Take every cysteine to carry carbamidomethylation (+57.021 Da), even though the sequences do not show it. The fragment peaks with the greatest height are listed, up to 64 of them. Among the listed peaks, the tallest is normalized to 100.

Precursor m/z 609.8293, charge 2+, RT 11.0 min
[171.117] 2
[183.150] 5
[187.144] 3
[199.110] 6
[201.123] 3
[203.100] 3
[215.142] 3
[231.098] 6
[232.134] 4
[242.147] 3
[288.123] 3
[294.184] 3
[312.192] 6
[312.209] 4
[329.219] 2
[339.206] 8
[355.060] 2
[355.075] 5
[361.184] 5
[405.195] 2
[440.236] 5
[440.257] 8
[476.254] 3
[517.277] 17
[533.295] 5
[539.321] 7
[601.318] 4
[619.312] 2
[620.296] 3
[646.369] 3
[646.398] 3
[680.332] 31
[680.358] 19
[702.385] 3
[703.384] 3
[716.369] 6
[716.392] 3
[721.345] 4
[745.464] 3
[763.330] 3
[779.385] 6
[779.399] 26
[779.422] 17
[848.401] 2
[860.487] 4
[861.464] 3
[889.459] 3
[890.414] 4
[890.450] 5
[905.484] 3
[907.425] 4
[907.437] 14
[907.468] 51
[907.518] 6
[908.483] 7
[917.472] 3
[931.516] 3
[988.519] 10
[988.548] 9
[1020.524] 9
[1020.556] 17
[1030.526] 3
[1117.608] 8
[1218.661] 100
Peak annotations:
m/z 1218.661: prec
m/z 907.468: y8
m/z 680.332: y6
m/z 779.399: y7
m/z 517.277: y5
m/z 1020.556: y9
m/z 1117.608: y10
m/z 440.257: b4
m/z 339.206: internal PIQ
m/z 539.321: b5
m/z 199.110: b2
m/z 312.192: b3
m/z 890.450: y8-NH3
m/z 361.184: y3
m/z 601.318: prec-NH3^2
m/z 294.184: b3-H2O
m/z 889.459: y8-H2O
m/z 702.385: b6
Proposed peptide: TPIQVYGVEGR
How sure: very high, 99%
Other possibilities: none in contention
Modifications: none
Chemical formula: C54H87N15O17
Error: +3.0 ppm
Explained intensity: 59%
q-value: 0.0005
Observed mass: 1217.644 Da
Residues the ladder does not order: G7-V8, E9-R11

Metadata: Organism(s): Strongyloides stercoralis. The study characterises the proteome of Strongyloides stercoralis infective third-stage larvae (iL3) cultured from the stool of an infected person. Identified proteins were annotated by GO and InterPro terms and screened for low homology and predicted B-cell epitopes to propose serodiagnostic candidates. There is no comparison between conditions. Recorded for this sample: material: infective third-stage larvae (iL3); time: 3 days agar plate culture; extract: RapiGest SF in TEAB lysate, tryptic digest. The proteins were cleaved with trypsin. These spectra were measured on TripleTOF 5600.